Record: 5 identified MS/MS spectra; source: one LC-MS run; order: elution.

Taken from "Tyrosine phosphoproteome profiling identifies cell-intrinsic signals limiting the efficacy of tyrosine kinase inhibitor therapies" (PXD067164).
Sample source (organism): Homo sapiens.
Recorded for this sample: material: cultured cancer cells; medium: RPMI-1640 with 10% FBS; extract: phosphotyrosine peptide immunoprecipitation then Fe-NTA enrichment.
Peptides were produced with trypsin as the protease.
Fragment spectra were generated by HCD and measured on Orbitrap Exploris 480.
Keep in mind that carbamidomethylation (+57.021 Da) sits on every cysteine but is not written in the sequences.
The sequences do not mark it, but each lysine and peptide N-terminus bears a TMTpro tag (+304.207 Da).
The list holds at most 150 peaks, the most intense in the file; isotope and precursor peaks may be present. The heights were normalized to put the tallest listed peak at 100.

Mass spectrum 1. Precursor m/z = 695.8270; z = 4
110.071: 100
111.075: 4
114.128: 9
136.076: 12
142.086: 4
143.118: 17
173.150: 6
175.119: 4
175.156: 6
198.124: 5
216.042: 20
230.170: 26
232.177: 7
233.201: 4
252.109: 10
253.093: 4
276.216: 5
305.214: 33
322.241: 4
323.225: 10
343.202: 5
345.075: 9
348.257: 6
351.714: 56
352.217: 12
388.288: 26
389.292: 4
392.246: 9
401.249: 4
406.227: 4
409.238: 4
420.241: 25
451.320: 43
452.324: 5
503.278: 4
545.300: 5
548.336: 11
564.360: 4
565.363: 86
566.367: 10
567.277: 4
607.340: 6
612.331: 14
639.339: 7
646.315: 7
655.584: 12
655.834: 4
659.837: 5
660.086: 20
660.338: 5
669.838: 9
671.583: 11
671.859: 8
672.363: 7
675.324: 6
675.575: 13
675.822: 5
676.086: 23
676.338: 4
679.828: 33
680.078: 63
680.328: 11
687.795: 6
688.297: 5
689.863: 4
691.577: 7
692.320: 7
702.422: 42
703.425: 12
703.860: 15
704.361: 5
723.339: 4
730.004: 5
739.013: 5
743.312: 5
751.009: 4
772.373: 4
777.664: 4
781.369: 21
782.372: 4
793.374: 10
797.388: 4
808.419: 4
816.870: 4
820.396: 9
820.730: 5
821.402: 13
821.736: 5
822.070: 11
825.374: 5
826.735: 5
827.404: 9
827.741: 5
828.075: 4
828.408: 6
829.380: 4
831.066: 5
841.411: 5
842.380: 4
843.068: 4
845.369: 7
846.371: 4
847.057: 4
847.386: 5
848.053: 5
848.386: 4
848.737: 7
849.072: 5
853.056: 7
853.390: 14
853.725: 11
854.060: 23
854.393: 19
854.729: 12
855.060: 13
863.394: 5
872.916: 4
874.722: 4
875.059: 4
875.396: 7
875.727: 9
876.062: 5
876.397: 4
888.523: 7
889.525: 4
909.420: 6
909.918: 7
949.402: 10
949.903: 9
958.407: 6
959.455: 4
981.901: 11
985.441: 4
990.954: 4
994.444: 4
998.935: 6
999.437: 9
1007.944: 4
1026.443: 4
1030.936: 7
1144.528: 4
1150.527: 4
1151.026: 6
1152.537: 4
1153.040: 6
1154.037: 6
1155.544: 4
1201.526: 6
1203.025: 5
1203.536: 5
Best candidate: DM(+15.99)YDKEY(+79.97)Y(+79.97)SVHNK (0.98)
Matched intensity: 48%
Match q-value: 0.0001
Precursor neutral mass: 2779.279 Da
Order not shown by the fragments: Y3-D4
Fragment assignments:
mz,ion
451.320,y1
565.363,y2
702.422,y3
351.714,y3++
401.249,y4++
888.523,y5
687.795,y7++
420.241,b1
567.277,b2
845.369,b4
639.339,b5++
703.860,b6++
825.374,b7++
548.336,y2-NH3
343.202,y3-NH3++
743.312,y8-H2O++
959.455,y9-H2O++
503.278,b2-CH4SO
781.369,b4-CH4SO
981.901,b9-NH3++
1030.936,b10-H2O++
392.246,a1
679.828,precursor-CH4SO++++
691.577,precursor-NH3++++
110.071,imm(H)
136.076,imm(Y)
216.042,imm(Y(ph))
305.214,tag ion
111.075,imm(H) 13C
352.217,y3++ 13C
452.324,y1 13C
566.367,y2 13C
680.078,precursor-CH4SO++++ 13C
680.328,precursor-CH4SO++++ 13C2
688.297,y7++ 13C
703.425,y3 13C
704.361,b6++ 13C
782.372,b4-CH4SO 13C
846.371,b4 13C
889.525,y5 13C

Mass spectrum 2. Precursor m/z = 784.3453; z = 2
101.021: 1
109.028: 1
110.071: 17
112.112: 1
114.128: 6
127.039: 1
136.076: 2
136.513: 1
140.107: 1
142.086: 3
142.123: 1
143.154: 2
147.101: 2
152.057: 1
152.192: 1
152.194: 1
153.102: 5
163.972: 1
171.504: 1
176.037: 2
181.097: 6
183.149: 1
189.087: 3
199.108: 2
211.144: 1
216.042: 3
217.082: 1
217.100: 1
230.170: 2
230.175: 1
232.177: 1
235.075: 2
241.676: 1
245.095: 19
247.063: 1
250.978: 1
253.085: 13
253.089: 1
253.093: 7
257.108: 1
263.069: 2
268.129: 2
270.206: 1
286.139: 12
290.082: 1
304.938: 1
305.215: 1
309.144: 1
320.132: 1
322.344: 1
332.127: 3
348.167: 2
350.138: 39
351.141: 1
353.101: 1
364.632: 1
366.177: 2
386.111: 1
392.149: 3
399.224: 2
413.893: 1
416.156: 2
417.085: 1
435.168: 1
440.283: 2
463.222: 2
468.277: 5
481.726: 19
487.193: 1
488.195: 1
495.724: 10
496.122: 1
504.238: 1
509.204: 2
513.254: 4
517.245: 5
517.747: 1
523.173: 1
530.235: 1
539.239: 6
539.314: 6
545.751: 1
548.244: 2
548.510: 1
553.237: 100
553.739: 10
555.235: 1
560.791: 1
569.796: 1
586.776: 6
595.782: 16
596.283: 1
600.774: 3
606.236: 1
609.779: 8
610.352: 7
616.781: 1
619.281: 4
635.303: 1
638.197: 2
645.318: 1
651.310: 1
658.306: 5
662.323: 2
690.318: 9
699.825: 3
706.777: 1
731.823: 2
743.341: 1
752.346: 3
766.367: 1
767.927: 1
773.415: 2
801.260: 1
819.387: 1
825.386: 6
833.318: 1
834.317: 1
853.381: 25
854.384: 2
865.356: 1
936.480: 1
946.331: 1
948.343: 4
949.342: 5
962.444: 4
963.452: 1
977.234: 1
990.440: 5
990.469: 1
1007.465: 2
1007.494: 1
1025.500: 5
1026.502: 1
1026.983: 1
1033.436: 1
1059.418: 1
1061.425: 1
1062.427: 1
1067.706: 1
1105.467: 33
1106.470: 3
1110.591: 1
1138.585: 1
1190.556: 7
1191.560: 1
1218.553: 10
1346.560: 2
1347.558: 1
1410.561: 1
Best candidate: YAAY(+79.97)HDLPM(+15.99)S (0.90) / Y(+79.97)AAYHDLPM(+15.99)S (0.05)
Matched intensity: 65%
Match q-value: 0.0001
Precursor neutral mass: 1566.676 Da
Order not shown by the fragments: none
Fragment assignments (top candidate):
mz,ion
253.085,y2
350.138,y3
463.222,y4
468.277,b1
539.314,b2
610.352,b3
853.381,b4
990.440,b5
495.724,b5++
1105.467,b6
553.237,b6++
1218.553,b7
609.779,b7++
658.306,b8++
731.823,b9++
189.087,y2-CH4SO
235.075,y2-H2O
286.139,y3-CH4SO
332.127,y3-H2O
399.224,y4-CH4SO
651.310,y6-CH4SO
600.774,b7-H2O++
440.283,a1
825.386,a4
962.444,a5
1190.556,a7
752.346,precursor-CH4SO++
183.149,int(LP-CO)
211.144,int(LP)
217.100,int(PM(+15.99)-CO)
245.095,int(PM(+15.99))
253.093,int(HD)
366.177,int(HDL)
386.111,int(AAY(+79.97))
496.122,int(Y(+79.97)HD)
523.173,int(AAY(+79.97)H)
110.071,imm(H)
136.076,imm(Y)
216.042,imm(Y(ph))
305.215,tag ion
351.141,y3 13C
553.739,b6++ 13C
854.384,b4 13C
963.452,a5 13C
1106.470,b6 13C
1191.560,a7 13C

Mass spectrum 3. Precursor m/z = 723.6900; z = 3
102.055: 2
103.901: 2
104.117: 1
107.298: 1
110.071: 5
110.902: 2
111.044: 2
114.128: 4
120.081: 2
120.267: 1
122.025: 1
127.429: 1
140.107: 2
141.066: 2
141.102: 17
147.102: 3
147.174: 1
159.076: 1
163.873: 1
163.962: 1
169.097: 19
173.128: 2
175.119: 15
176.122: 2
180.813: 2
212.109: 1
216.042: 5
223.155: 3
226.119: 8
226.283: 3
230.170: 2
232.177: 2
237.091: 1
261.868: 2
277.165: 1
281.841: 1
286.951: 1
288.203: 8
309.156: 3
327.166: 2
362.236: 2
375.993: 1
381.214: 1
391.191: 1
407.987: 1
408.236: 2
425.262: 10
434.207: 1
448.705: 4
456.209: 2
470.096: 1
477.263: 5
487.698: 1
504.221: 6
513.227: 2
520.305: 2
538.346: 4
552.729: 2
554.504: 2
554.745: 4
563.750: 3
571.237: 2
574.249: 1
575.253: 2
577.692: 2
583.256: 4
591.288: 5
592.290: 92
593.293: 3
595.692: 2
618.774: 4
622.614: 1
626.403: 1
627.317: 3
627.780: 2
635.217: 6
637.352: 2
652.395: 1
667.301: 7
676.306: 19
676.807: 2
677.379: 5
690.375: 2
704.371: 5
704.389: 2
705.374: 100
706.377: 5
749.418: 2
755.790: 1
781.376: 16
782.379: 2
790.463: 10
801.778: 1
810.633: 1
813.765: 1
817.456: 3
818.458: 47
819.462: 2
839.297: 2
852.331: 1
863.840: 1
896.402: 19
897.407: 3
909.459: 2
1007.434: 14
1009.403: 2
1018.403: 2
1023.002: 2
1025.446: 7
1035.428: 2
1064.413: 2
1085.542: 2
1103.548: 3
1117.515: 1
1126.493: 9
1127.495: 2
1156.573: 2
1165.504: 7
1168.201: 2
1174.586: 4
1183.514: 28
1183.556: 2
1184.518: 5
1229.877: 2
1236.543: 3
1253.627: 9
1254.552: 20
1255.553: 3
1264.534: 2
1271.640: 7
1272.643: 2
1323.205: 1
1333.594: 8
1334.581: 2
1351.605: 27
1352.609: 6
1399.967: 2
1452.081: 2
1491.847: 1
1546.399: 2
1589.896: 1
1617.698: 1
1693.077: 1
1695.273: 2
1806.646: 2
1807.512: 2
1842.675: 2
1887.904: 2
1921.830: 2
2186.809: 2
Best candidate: GDDLLPAGTEDY(+79.97)IHIR (0.99)
Matched intensity: 77%
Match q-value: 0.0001
Precursor neutral mass: 2168.048 Da
Order not shown by the fragments: none
Fragment assignments:
mz,ion
175.119,y1
288.203,y2
425.262,y3
538.346,y4
781.376,y5
391.191,y5++
896.402,y6
448.705,y6++
1025.446,y7
513.227,y7++
1126.493,y8
563.750,y8++
1183.514,y9
1254.552,y10
627.780,y10++
1351.605,y11
676.306,y11++
362.236,b1
477.263,b2
592.290,b3
705.374,b4
818.458,b5
408.236,y3-NH3
1007.434,y7-H2O
504.221,y7-H2O++
554.745,y8-H2O++
1165.504,y9-H2O
583.256,y9-H2O++
1236.543,y10-H2O
618.774,y10-H2O++
1333.594,y11-H2O
1334.581,y11-NH3
667.301,y11-H2O++
677.379,a4
790.463,a5
141.066,int(GT-H2O)
141.102,int(PA-CO)
159.076,int(GT)
169.097,int(PA)
226.119,int(PAG)
327.166,int(PAGT)
456.209,int(PAGTE)
571.237,int(PAGTED)
102.055,imm(E)
110.071,imm(H)
216.042,imm(Y(ph))
176.122,y1 13C
593.293,b3 13C
676.807,y11++ 13C
706.377,b4 13C
782.379,y5 13C
819.462,b5 13C
897.407,y6 13C
1127.495,y8 13C
1184.518,y9 13C
1255.553,y10 13C
1352.609,y11 13C

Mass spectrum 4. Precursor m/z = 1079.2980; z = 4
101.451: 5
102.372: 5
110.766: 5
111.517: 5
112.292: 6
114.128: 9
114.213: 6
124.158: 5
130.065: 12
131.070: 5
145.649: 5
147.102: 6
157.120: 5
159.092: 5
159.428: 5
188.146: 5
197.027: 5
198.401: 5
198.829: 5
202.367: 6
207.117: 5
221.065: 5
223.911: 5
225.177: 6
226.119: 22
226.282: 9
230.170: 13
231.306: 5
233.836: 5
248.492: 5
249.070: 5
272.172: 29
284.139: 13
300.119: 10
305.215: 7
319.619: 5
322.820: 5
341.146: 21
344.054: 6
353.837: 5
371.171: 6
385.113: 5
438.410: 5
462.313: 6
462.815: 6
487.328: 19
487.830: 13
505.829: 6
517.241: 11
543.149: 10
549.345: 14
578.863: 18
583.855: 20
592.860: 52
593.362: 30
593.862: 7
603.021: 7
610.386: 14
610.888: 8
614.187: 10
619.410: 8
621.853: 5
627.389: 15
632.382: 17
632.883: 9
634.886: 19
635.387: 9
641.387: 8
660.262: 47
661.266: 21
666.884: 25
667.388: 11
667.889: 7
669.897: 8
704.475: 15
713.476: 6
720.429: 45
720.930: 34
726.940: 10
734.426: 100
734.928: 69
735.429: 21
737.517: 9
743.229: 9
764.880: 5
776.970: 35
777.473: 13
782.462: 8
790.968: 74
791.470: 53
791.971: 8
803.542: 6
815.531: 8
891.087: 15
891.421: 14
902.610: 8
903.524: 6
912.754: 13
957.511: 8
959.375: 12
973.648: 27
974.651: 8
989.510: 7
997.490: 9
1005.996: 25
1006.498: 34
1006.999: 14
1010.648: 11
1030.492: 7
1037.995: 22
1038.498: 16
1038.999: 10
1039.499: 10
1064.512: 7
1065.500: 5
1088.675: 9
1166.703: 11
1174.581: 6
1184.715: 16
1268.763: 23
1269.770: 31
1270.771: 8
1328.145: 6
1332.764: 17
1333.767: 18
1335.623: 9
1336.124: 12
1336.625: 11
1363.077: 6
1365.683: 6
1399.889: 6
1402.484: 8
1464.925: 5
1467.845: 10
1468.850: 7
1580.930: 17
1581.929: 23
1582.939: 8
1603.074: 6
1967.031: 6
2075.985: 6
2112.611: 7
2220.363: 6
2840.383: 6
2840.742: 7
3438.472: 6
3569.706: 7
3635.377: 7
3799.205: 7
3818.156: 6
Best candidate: KSVSSSPWLPQDGFDPSDY(+79.97)AEPM(+15.99)DAVVKPR (0.98)
Matched intensity: 64%
Precursor neutral mass: 4313.163 Da
Order not shown by the fragments: S2-V3, P10-Q11, D12-D15, P16-E21, P22-M23, P29-R30
Fragment assignments:
mz,ion
272.172,y2
704.475,y3
803.542,y4
902.610,y5
973.648,y6
487.328,y6++
1088.675,y7
1332.764,y9
666.884,y9++
1037.995,y15++
737.517,b1
462.313,b3++
1010.648,b4
505.829,b4++
549.345,b5++
1184.715,b6
592.860,b6++
641.387,b7++
1467.845,b8
734.426,b8++
1580.930,b9
790.968,b9++
903.524,b11++
1268.763,y9-CH4SO
634.886,y9-CH4SO++
1468.850,y11-CH4SO
1005.996,y15-CH4SO++
1166.703,b6-H2O
583.855,b6-H2O++
632.382,b7-H2O++
782.462,b9-NH3++
226.119,int(PQ)
284.139,int(PW)
300.119,int(DPS)
341.146,int(PQD)
371.171,int(SPW)
543.149,int(PSDY(+79.97))
614.187,int(PSDY(+79.97)A)
660.262,int(PQDGFD)
743.229,int(PSDY(+79.97)AE)
159.092,imm(W)
305.215,tag ion
462.815,b3++ 13C
487.830,y6++ 13C
593.362,b6++ 13C
593.862,b6++ 13C2
632.883,b7-H2O++ 13C
635.387,y9-CH4SO++ 13C
661.266,int(PQDGFD) 13C
667.388,y9++ 13C
667.889,y9++ 13C2
734.928,b8++ 13C
735.429,b8++ 13C2
791.470,b9++ 13C
791.971,b9++ 13C2
974.651,y6 13C
1006.498,y15-CH4SO++ 13C
1006.999,y15-CH4SO++ 13C2
1038.498,y15++ 13C
1038.999,y15++ 13C2
1039.499,y15++ 13C3
1269.770,y9-CH4SO 13C
1270.771,y9-CH4SO 13C2
1333.767,y9 13C
1581.929,b9 13C
1582.939,b9 13C2

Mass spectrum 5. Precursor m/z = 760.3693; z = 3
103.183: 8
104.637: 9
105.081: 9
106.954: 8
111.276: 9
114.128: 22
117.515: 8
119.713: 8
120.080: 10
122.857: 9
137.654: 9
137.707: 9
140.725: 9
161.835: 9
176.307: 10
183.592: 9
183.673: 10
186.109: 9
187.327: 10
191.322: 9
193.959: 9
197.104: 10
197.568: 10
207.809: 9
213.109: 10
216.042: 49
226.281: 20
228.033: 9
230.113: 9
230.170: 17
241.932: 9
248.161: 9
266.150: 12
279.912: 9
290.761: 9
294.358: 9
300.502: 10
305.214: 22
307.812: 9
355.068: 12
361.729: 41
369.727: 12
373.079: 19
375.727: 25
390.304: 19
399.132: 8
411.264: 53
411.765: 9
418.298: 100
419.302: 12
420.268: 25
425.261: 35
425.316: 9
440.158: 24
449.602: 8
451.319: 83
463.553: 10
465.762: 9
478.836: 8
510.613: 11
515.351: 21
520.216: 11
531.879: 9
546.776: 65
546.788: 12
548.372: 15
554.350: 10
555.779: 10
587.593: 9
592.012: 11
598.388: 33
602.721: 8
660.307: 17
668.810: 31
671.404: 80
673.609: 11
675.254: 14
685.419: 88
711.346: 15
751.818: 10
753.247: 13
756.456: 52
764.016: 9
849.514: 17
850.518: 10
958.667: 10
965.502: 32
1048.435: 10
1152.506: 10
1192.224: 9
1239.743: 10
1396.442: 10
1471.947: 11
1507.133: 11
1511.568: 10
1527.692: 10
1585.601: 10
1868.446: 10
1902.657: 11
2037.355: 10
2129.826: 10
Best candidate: LPSS(+79.97)PVY(+79.97)EDAASFK (0.85) / LPS(+79.97)SPVY(+79.97)EDAASFK (0.10)
Matched intensity: 37%
Precursor neutral mass: 2278.086 Da
Order not shown by the fragments: S3-V6, Y7-A10
Fragment assignments (top candidate):
mz,ion
451.319,y1
598.388,y2
685.419,y3
756.456,y4
418.298,b1
515.351,b2
965.502,b6
369.727,y4-H2O++
671.404,b4-H3PO4
390.304,a1
230.113,int(AAS)
440.158,int(PVY(+79.97))
120.080,imm(F)
216.042,imm(Y(ph))
305.214,tag ion
419.302,b1 13C